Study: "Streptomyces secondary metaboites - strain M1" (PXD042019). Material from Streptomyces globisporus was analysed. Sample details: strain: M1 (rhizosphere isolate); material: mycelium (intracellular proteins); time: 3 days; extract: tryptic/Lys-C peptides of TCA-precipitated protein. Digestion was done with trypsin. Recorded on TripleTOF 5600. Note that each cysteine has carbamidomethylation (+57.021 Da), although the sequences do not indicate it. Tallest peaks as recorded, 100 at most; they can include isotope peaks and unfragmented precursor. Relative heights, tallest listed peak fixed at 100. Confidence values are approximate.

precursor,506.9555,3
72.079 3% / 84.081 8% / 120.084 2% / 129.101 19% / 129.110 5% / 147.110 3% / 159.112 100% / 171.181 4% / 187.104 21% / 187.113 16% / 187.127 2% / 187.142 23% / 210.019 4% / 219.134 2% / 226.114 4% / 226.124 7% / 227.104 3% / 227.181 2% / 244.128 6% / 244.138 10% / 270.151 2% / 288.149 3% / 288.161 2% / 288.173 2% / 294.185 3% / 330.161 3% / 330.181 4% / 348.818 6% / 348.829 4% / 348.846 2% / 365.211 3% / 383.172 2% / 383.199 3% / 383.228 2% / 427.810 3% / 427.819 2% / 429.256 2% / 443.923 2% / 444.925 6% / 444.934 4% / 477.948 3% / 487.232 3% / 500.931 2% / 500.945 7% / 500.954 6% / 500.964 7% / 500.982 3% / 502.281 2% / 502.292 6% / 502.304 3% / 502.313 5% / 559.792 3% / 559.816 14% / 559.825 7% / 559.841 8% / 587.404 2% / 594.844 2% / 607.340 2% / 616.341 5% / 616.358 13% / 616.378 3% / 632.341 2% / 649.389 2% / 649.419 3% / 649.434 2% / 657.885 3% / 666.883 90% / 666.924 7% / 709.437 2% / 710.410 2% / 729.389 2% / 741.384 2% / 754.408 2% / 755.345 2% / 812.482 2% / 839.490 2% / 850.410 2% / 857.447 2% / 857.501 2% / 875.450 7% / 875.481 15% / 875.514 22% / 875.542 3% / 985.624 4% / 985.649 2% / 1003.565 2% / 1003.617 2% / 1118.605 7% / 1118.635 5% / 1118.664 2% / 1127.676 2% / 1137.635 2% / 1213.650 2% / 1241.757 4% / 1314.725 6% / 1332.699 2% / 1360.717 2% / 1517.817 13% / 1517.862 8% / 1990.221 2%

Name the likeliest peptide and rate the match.
SVTIDKPEGVKAFK
Assignment confidence: firm, 99%
Other contenders: none

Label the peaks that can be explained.
147.110  y(1)
294.185  y(2)
649.419  y(6)
875.514  y(8)
1003.617  y(9)
502.304  y(9)++
1118.635  y(10)
559.816  y(10)++
616.358  y(11)++
666.883  y(12)++
444.925  y(12)+++
477.948  y(13)+++
187.104  b(2)
288.161  b(3)
857.501  y(8)-H2O
429.256  y(8)-H2O++
607.340  y(11)-H2O++
1314.725  y(12)-H2O
657.885  y(12)-H2O++
270.151  b(3)-H2O
383.228  b(4)-H2O
1137.635  b(11)-NH3
159.112  a(2)
500.954  precursor-H2O+++
227.104  int(PE)
72.079  imm. V
84.081  imm. K-NH3
120.084  imm. F